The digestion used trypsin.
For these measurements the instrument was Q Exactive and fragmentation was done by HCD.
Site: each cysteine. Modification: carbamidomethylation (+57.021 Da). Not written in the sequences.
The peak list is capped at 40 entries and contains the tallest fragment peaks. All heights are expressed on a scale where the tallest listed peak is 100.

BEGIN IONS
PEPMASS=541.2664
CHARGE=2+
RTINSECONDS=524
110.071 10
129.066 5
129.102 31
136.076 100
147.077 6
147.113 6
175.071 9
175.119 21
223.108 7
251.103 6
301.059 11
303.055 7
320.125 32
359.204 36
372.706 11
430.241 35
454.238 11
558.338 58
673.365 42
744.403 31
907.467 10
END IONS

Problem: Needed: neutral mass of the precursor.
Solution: 1080.518 Da, the result of (m/z minus 1.00728) times 2.

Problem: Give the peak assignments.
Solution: 136.076 -> immonium Y | 147.077 -> a2 | 175.071 -> b2 | 175.119 -> y1 | 223.108 -> SY-CO internal | 251.103 -> SY internal | 320.125 -> b3-H2O | 359.204 -> y3 | 372.706 -> y7 2+ | 430.241 -> y4 | 454.238 -> y8 2+ | 558.338 -> y5 | 673.365 -> y6 | 744.403 -> y7 | 907.467 -> y8

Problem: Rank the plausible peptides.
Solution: SSYADKAPSR
Estimated confidence: very high, 99%

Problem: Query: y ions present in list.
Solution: y1, y3, y4, y5, y6, y7 and y8.

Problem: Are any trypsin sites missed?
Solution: The count is 1, after K6.

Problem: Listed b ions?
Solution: b2.

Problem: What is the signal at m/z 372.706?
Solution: m/z 372.706: y7 2+, the last 7 residues (ADKAPSR), charge 2+.